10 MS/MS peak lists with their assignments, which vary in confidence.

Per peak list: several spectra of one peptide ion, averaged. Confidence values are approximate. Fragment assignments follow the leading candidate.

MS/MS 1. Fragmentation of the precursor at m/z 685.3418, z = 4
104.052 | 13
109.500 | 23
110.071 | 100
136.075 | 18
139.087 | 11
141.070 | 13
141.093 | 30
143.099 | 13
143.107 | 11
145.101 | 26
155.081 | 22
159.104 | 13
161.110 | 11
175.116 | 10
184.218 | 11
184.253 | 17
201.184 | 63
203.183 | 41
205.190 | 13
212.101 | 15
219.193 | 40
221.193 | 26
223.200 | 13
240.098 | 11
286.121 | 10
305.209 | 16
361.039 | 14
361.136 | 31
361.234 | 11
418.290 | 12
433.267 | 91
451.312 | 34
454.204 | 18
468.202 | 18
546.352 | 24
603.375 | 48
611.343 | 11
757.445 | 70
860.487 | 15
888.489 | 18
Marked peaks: 451.312 y1 +K(itraq8), 611.343 y2 +C(cam), 433.267 b1 +(itraq8)-Q, 546.352 b2 +L, 603.375 b3 +G, 757.445 b5 +PG, 888.489 b6 +M, 860.487 a6, 155.081 internal GP, 212.101 internal GPG, 286.121 internal PGM, 468.202 internal MQHA, 104.052 immonium M, 110.071 immonium H, 305.209 intact tag
Peptide call: (itraq8)-QLGPGMIQQMQHAC(cam)NEC(cam)K(itraq8) [good, 90%]

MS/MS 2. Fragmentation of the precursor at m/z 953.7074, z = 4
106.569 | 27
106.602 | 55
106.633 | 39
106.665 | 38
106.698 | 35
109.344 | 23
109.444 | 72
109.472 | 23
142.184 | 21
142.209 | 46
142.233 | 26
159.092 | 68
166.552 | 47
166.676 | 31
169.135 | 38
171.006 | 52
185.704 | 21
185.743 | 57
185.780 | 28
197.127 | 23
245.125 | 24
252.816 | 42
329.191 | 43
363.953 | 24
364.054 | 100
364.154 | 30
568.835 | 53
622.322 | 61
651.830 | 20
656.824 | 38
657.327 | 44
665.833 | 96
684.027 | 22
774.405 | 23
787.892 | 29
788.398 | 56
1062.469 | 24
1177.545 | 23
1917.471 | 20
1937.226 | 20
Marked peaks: 329.191 y3 +GPR, 1062.469 y10, 1177.545 y11 +N(deam), 622.322 b8 2+, 665.833 b9 2+ +S, 787.892 b11 2+ +PF, 656.824 b9-H2O 2+, 657.327 b9-NH3 2+, 159.092 immonium W
Peptide call: (itraq8)-YRPASSYNSPFFTTNSGAPVWN(deam)NNSSMTVGPR [tentative, 40%] / (itraq8)-YRPASSYNSPFFTTN(deam)SGAPVWNNNSSMTVGPR [speculative, 5%] / (itraq8)-YRPASSYNSPFFTTNSGAPVWNN(deam)NSSMTVGPR [speculative, 5%] / (itraq8)-YRPASSYNSPFFTTNSGAPVWNNN(deam)SSMTVGPR [speculative, 5%]

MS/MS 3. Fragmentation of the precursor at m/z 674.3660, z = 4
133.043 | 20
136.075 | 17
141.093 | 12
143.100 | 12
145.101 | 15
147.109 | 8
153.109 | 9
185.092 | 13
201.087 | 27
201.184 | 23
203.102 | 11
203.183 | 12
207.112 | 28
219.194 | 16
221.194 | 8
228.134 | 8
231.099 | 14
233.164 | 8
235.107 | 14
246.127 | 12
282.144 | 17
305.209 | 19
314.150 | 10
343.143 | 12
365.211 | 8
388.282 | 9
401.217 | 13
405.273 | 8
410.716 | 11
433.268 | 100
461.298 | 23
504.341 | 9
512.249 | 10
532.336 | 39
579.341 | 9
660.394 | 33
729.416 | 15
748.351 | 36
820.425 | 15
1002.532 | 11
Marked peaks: 748.351 y7, 433.268 b1 +(itraq8)-Q, 532.336 b2 +V, 660.394 b3 +Q, 820.425 b4 +C(cam), 201.087 y2-H2O, 1002.532 b6-H2O, 405.273 a1, 504.341 a2, 185.092 internal PS, 203.102 internal TE-CO, 207.112 internal SF-CO, 228.134 internal VQ, 231.099 internal TE, 235.107 internal SF, 282.144 internal PPS, 133.043 immonium C(cam), 136.075 immonium Y, 305.209 intact tag
Peptide call: (itraq8)-QVQC(cam)ISFIAYK(itraq8)PPSFTEA [good, 90%]

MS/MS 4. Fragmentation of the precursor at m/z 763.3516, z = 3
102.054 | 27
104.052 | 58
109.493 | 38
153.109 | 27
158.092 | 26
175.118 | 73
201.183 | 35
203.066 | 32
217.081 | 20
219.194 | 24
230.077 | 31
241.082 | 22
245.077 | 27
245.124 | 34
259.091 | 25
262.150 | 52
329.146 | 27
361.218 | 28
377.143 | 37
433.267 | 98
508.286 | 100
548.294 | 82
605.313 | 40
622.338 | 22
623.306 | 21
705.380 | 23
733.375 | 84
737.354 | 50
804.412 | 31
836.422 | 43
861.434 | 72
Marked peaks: 175.118 y1 +R, 262.150 y2 +S, 361.218 y3 +V, 508.286 y4 +F, 623.306 y5 +D, 737.354 y6 +N, 836.422 y7 +V, 433.267 b1 +(itraq8)-Q, 548.294 b2 +D, 605.313 b3 +G, 733.375 b4 +Q, 804.412 b5 +A, 861.434 b6 +G, 158.092 y1-NH3, 245.124 y2-NH3, 705.380 a4, 203.066 internal SD, 217.081 internal DE-CO, 230.077 internal ND, 241.082 internal EE-H2O, 245.077 internal DE, 259.091 internal EE, 329.146 internal VND, 377.143 internal NDF, 102.054 immonium E, 104.052 immonium M
Peptide call: (itraq8)-QDGQAGMSDEEVNDFVSR [firm, 99%]

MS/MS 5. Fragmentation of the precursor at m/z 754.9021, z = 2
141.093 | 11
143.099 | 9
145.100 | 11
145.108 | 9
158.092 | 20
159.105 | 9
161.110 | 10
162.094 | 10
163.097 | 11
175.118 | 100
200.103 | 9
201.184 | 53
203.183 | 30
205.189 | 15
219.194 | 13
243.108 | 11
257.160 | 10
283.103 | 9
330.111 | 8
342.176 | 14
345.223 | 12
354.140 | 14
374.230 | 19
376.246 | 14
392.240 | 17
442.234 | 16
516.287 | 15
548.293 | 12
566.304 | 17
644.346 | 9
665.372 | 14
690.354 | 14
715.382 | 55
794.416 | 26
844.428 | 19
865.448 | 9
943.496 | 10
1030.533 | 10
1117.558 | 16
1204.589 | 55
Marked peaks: 175.118 y1 +R, 345.223 y3 +AV, 516.287 y5 +GN, 644.346 y6 +Q, 715.382 y7 +A, 844.428 y8 +E, 943.496 y9 +V, 1030.533 y10 +S, 1117.558 y11 +S, 392.240 b1 +(itraq8)-S, 566.304 b3 +SS, 665.372 b4 +V, 794.416 b5 +E, 865.448 b6 +A, 158.092 y1-NH3, 257.160 y2-NH3, 442.234 y4-NH3, 548.293 b3-H2O, 200.103 internal AQ, 243.108 internal GNA, 342.176 internal GNAV
Peptide call: (itraq8)-SSSVEAQGNAVR [firm, 99%]

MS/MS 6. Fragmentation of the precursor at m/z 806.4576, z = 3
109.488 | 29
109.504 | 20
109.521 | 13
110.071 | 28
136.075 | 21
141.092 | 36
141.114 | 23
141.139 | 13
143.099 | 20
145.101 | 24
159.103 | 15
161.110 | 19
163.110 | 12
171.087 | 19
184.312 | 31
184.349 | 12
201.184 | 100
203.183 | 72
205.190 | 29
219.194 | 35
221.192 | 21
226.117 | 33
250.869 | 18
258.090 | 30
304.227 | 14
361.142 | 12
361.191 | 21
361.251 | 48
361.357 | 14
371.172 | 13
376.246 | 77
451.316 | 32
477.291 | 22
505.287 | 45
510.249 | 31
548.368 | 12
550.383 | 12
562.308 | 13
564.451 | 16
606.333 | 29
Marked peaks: 451.316 y1 +K(itraq8), 550.383 y2 +V, 376.246 b1 +(itraq8)-A, 505.287 b2 +E, 606.333 b3 +T, 477.291 a2, 226.117 internal PAG, 371.172 internal PC(cam)I, 110.071 immonium H, 136.075 immonium Y
Peptide call: (itraq8)-AETPAGYPC(cam)IRPIHVK(itraq8) [good, 90%]

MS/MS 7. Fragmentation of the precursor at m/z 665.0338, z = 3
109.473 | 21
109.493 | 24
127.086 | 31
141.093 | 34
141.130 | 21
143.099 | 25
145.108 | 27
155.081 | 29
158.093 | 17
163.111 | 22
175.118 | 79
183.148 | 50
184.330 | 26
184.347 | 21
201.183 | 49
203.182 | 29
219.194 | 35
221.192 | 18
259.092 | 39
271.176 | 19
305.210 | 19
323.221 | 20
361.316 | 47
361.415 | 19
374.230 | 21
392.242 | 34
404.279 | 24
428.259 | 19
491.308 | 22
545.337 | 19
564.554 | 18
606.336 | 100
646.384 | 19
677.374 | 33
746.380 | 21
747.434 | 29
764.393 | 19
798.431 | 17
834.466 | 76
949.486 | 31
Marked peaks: 175.118 y1 +R, 545.337 y5, 646.384 y6 +T, 747.434 y7 +T, 834.466 y8 +S, 392.242 b1 +(itraq8)-S, 491.308 b2 +V, 606.336 b3 +D, 677.374 b4 +A, 764.393 b5 +S, 949.486 b7 +QG, 158.093 y1-NH3, 271.176 y2-NH3, 127.086 internal GP-CO, 155.081 internal GP, 305.210 intact tag
Peptide call: (itraq8)-SVDASQGPISTTASVIR [firm, 99%]

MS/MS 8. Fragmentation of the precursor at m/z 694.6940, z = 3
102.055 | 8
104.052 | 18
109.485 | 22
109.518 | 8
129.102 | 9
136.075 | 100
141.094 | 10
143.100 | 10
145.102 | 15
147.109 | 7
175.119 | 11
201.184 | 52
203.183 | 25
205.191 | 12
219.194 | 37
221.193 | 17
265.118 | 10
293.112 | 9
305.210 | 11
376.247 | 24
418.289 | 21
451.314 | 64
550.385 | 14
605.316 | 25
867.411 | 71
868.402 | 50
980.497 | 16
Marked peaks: 451.314 y1 +K(itraq8), 550.385 y2 +V, 376.247 b1 +(itraq8)-A, 605.316 b3 +ND, 867.411 b5 +FD, 980.497 b6 +L, 265.118 internal YE-CO, 293.112 internal YE, 102.055 immonium E, 104.052 immonium M, 136.075 immonium Y, 305.210 intact tag, 868.402 b5 iso1
Peptide call: (itraq8)-ANDFDLMYEQ(deam)VK(itraq8) [firm, 99%]

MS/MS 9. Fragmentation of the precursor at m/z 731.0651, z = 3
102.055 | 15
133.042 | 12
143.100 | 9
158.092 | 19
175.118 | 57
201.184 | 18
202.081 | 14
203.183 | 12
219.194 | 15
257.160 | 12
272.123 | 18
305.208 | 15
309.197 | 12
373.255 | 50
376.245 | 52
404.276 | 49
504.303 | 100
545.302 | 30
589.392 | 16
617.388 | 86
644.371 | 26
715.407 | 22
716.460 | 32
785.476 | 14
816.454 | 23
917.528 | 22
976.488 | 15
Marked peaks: 175.118 y1 +R, 373.255 y3 +VV, 545.302 y5 +GD, 644.371 y6 +V, 715.407 y7 +A, 816.454 y8 +T, 976.488 y9 +C(cam), 376.245 b1 +(itraq8)-A, 504.303 b2 +Q, 617.388 b3 +L, 716.460 b4 +V, 917.528 b6 +SN, 158.092 y1-NH3, 257.160 y2-NH3, 785.476 b5-H2O, 589.392 a3, 202.081 internal SN, 272.123 internal VGD, 133.042 immonium C(cam), 305.208 intact tag
Peptide call: (itraq8)-AQLVSNINAC(cam)TAVGDVVR [firm, 99%]

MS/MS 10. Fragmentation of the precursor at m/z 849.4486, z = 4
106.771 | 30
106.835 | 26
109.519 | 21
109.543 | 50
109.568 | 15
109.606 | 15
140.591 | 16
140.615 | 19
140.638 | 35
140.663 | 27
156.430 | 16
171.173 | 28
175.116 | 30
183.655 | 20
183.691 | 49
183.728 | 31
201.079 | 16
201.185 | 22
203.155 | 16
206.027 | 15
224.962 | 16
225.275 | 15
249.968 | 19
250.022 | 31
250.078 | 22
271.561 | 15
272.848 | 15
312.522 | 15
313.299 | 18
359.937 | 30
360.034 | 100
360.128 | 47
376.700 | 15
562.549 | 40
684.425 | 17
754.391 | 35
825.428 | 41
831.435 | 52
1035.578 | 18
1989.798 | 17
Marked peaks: 175.116 y1 +R, 831.435 y7, 754.391 b5, 825.428 b6 +A
Peptide call: (itraq8)-GTSFGAPC(cam)LLENVLAEMVISAVPSIEMVR [tentative, 60%]

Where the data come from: The sample was sourced from Arabidopsis thaliana. The peptide ions were fragmented by HCD.